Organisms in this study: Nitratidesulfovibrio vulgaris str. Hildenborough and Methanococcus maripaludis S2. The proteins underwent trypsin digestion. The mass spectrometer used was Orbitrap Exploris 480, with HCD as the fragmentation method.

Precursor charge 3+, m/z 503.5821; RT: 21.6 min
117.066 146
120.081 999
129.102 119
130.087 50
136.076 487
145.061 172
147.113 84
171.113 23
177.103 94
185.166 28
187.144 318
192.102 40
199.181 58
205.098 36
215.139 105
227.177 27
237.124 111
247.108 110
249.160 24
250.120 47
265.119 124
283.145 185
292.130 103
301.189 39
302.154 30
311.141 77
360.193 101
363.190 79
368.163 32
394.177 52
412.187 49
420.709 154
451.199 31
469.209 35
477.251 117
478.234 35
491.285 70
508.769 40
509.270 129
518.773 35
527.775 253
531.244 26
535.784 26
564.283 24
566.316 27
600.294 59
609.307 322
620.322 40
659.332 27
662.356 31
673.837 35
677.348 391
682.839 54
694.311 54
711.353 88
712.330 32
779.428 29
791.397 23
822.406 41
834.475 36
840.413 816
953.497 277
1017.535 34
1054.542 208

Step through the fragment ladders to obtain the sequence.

The 3+ precursor at m/z 503.5821 corresponds to a neutral mass of 1507.724 Da.

y ladder (C-terminus first), start = water + proton (19.018):
y1 147.113: +128.095 = K
y3 363.190: +216.077 = possibly C + L/I, or D + T, or E + S
y4 491.285: +128.095 = K
y5 620.322: +129.037 = E
y6 677.348: +57.026 = G
y7 840.413: +163.065 = Y
y8 953.497: +113.084 = L/I
y9 1054.542: +101.045 = T
Gap between the last y ion and the whole peptide (MH+): 454.19 = an unassigned stretch

b series (read from the N-terminus; start 1.007, a proton):
b2 145.061: +144.054 = possibly G + S
b3 292.130: +147.069 = F

Given the precursor mass, the b ion at 292.130 and the y ion at 1054.542 break bonds that are 163.07 apart: Y

What the steps support is <gap 144.054>FYTLYGEK<gap 216.077>K; they leave the rest open. Mass does not tell L from I, so L stands for either.

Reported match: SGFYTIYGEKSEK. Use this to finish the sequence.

144.054 = SG (calculated 144.053)
216.077 = SE (calculated 216.075)
Calculated mass 1507.719 Da; observed 1507.724 Da.

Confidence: confident
Peak assignments:
  120.081 imm. F
  840.413 y7
  136.076 imm. Y
  677.348 y6
  609.307 y10(2+)
  187.144 internal-TI-CO
  953.497 y8
  527.775 y9(2+)
  1054.542 y9
  283.145 internal-FY-CO
  145.061 b2
  420.709 y7(2+)
  117.066 a2
  265.119 internal-YT
  129.102 y1-H2O
  477.251 y8(2+)
  237.124 internal-YT-CO
  247.108 internal-YT-H2O
  215.139 internal-TI
  292.130 b3
  177.103 internal-GF-CO
  711.353 y12(2+)
  147.113 y1
  363.190 y3
  311.141 internal-FY
  491.285 y4
  682.839 y11(2+)
  394.177 internal-FYT-H2O
  130.087 y1-NH3
  412.187 internal-FYT
  822.406 y7-H2O
  620.322 y5
  205.098 internal-GF
  673.837 y11-H2O(2+)
  518.773 y9-H2O(2+)
  469.209 internal-GFYT
  478.234 internal-YGEK
  368.163 internal-GFY
  302.154 y5-NH3(2+)
  659.332 y6-H2O